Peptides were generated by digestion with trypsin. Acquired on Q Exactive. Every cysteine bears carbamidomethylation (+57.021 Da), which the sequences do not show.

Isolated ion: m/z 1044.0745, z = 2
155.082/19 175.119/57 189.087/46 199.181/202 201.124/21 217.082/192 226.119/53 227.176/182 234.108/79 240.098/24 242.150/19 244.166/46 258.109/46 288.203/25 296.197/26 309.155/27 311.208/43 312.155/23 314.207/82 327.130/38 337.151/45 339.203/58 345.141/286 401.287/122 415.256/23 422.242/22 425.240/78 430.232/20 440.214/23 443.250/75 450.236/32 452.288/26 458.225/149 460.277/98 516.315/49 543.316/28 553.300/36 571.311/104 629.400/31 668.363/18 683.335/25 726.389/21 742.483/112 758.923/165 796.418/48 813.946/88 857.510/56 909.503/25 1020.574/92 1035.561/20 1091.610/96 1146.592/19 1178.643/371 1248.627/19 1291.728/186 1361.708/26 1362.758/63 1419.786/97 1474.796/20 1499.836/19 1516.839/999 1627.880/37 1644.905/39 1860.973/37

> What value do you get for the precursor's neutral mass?
2086.134 Da, the result of (m/z minus 1.00728) times 2.

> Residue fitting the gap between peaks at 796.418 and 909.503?
For a gap of 113.085, the match is leucine or isoleucine (L/I), with residue mass 113.084.

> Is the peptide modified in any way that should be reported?
No.

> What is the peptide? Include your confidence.
LISEQPGAISAYDLLDLLR
Match confidence: 99%

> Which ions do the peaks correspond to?
155.082 is internal PG, 175.119 is y1, 189.087 is internal SE-CO, 199.181 is a2, 201.124 is internal IS, 217.082 is internal SE, 226.119 is internal QP, 227.176 is b2, 240.098 is internal EQ-H2O, 242.150 is internal GAI, 258.109 is internal EQ, 288.203 is y2, 296.197 is b3-H2O, 314.207 is b3, 327.130 is internal SEQ-H2O, 339.203 is internal PGAI, 345.141 is internal SEQ, 401.287 is y3, 415.256 is a4, 425.240 is b4-H2O, 443.250 is b4, 458.225 is internal ISEQ, 516.315 is y4, 543.316 is a5, 553.300 is b5-H2O, 571.311 is b5, 629.400 is y5, 668.363 is b6, 742.483 is y6, 758.923 is y14^2, 796.418 is b8, 813.946 is y15-H2O^2, 857.510 is y7, 909.503 is b9, 1020.574 is y8, 1035.561 is p-NH3^2, 1091.610 is y9, 1178.643 is y10, 1291.728 is y11, 1362.758 is y12, 1419.786 is y13, 1516.839 is y14, 1627.880 is y15-NH3, 1644.905 is y15, 1860.973 is y17